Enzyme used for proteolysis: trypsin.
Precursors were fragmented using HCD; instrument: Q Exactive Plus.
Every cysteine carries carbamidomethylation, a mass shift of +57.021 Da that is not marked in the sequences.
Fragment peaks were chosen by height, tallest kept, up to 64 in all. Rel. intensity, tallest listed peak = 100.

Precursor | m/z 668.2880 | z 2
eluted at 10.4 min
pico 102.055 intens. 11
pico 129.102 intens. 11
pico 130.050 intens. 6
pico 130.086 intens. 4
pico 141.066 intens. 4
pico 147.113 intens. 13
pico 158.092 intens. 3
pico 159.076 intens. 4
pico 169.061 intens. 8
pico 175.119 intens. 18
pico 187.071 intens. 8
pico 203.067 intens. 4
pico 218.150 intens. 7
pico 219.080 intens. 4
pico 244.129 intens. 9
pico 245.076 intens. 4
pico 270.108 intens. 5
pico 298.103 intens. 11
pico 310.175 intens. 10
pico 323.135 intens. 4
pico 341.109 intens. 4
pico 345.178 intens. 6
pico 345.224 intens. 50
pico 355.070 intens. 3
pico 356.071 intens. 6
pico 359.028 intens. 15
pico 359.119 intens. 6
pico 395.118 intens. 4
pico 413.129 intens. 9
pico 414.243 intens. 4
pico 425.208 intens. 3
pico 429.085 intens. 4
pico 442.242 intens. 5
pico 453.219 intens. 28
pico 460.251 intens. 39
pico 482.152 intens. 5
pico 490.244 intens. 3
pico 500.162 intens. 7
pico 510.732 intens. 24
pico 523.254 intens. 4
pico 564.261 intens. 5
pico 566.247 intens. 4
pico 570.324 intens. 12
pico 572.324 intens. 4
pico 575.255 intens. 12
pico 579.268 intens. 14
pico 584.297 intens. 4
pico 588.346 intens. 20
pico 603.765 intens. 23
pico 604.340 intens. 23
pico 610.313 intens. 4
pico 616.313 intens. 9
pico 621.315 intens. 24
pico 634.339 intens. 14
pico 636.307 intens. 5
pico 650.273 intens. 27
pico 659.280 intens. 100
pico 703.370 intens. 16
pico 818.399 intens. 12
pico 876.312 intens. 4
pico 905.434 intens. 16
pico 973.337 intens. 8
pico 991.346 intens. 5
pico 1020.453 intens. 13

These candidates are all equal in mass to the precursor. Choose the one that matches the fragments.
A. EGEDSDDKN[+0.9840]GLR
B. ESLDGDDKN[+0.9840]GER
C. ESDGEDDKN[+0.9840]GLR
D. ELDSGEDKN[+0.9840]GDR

EGEDSDDKN[+0.9840]GLR, choice A. How many b and y ions does each candidate match? 14 for A, 2 for B, 9 for C and 2 for D.

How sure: high, 99%
Marked peaks: 102.055 a1, 158.092 y1-NH3, 159.076 a2, 169.061 b2-H2O, 175.119 y1, 187.071 b2, 203.067 int. DS, 244.129 int. DK, 245.076 int. ED, 298.103 b3-H2O, 345.224 y3, 413.129 b4-H2O, 442.242 y4-H2O, 453.219 y8++, 460.251 y4, 500.162 b5-H2O, 510.732 y9++, 566.247 y10-H2O++, 575.255 y10++, 588.346 y5, 603.765 y11++, 659.280 prec-H2O++, 703.370 y6, 818.399 y7, 905.434 y8, 973.337 b9-H2O, 991.346 b9, 1020.453 y9